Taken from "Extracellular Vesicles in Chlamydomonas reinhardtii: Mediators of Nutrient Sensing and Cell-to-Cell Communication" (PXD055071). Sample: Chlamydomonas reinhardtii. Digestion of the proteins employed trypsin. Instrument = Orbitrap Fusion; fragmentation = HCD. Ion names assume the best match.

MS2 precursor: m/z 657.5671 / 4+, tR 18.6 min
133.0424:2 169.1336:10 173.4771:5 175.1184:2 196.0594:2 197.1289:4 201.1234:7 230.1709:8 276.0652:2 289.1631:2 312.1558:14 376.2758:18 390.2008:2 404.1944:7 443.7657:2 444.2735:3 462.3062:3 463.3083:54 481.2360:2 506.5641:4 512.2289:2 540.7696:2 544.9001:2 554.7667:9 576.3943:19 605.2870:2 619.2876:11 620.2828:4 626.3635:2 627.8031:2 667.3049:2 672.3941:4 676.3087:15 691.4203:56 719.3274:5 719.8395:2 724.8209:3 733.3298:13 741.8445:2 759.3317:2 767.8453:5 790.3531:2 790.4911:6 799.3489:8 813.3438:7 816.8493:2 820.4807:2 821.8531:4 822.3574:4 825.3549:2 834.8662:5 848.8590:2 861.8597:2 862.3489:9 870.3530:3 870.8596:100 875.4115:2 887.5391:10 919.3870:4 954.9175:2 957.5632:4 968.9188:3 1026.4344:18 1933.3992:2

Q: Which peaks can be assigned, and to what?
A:
376.2758  y_1
463.3083  y_2
576.3943  y_3
691.4203  y_4
790.4911  y_5
887.5391  y_6
444.2735  y_6++
390.2008  b_1
404.1944  b_4++
481.2360  b_6++
554.7667  b_7++
619.2876  b_8++
676.3087  b_9++
733.3298  b_10++
813.3438  b_11++
870.8596  b_12++
919.3870  b_13++
968.9188  b_14++
1026.4344  b_15++
790.3531  b_4-NH3
667.3049  b_9-H2O++
724.8209  b_10-NH3++
861.8597  b_12-H2O++
862.3489  b_12-NH3++
169.1336  internal PV-CO
197.1289  internal PV
201.1234  internal IS
276.0652  internal C[+57.0215]D
312.1558  internal DPV
133.0424  imm. C(cam)
230.1709  tag ion

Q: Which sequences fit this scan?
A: [+229.1629]-C[+57.0215]TC[+57.0215]RPGFENNC[+57.0215]DPVDISK[+229.1629] (99%)

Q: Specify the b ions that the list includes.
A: b1, b4, b6, b7, b8, b9, b10, b11, b12, b13, b14 and b15.